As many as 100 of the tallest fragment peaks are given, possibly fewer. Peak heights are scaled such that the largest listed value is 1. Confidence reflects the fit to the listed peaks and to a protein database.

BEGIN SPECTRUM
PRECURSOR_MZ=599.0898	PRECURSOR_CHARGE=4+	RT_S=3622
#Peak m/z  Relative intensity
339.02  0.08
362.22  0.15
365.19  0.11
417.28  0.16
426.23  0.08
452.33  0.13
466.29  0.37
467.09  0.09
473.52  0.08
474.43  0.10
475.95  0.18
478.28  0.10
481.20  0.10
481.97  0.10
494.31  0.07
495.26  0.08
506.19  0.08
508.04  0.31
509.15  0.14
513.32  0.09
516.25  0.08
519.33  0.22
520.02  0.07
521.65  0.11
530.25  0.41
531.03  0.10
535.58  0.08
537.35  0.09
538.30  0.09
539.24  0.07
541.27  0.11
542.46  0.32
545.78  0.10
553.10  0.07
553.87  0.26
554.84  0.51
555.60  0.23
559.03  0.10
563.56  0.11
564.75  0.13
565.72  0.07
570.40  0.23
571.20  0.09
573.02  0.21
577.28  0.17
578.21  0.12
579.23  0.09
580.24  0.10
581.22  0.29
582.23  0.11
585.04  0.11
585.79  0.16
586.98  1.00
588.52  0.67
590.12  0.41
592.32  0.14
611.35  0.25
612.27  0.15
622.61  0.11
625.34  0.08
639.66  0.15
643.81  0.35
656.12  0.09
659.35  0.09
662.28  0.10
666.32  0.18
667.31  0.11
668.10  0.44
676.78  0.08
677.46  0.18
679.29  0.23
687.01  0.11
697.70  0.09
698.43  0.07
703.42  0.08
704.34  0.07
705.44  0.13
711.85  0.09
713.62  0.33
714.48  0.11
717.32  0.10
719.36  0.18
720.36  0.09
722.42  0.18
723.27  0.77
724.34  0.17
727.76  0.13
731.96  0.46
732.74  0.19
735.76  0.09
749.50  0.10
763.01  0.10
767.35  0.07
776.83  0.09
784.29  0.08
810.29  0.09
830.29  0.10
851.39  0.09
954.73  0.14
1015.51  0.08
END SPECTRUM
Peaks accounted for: 723.27 y7; 851.39 y8; 426.23 y8^2; 554.84 y11^2; 611.35 y12^2; 668.10 y13^2; 703.42 y14^2; 731.96 y15^2; 830.29 y17^2; 365.19 b3; 478.28 b4; 466.29 b8^2; 530.25 b10^2; 586.98 b11^2; 643.81 b12^2; 722.42 b14^2; 590.12 b17^3; 713.62 b14-18^2; 724.34 y7 iso1
Match: (+43.01)-ALHLKEPVGALIASVQPHEAAAK
Probability correct: 75%
Neutral mass: 2392.330 Da

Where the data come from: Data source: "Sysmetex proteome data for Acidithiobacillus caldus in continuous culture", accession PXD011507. The biological source of the sample is Acidithiobacillus caldus. Recorded for this sample: strain: DSM 8584; genome: GCF_000175575.2; setting: axenic continuous culture, 38 °C; medium: Mackintosh basal salt medium with 5 mM potassium tetrathionate, pH 2.0. For digestion, trypsin was used. Note that the data were acquired on LTQ Orbitrap Elite with CID fragmentation. Fragments were measured at unit resolution, so match them within 0.5 m/z.